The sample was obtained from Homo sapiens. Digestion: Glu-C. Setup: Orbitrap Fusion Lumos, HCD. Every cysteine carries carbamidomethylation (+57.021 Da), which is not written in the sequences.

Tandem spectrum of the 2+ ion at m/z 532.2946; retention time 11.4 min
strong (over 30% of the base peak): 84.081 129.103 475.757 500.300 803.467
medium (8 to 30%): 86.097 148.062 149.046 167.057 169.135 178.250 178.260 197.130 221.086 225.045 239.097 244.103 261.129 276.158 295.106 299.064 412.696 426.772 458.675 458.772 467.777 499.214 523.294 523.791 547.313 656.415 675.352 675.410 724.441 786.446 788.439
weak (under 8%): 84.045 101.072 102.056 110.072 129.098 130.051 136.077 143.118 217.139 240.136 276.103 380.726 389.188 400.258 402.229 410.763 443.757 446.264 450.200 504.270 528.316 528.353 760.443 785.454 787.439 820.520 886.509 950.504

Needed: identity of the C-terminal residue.
Glutamate, E.

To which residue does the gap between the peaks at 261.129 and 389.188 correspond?
The difference is 128.059, which corresponds to glutamine (Q), residue mass 128.059.

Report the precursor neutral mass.
1062.575 Da [(m/z − 1.00728) × 2].

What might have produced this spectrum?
{"LM(ox)QKTGLKE": "very high, 99%"}

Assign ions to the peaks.
ion	m/z
precursor-CH4SO 2+	500.30
imm. K-NH3	84.08
y7	803.47
y8 2+	475.76
y2	276.16
imm. L/I	86.10
y1	148.06
b7	788.44
b2	261.13
y7-NH3	786.45
b8 2+	458.77
y6	675.41
y5	547.31
b2-CH4SO	197.13
precursor-NH3 2+	523.79
b7-CH4SO	724.44
precursor-H2O 2+	523.29
b6	675.35
imm. Q	101.07
y4	446.26
y7-H2O	785.45
y8-CH4SO 2+	443.76
imm. E-H2O	84.05
imm. E	102.06
y1-H2O	130.05
a7	760.44
b3	389.19
y8	950.50
y8-CH4SO	886.51
int. KTGL	400.26

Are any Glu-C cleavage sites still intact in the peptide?
Zero.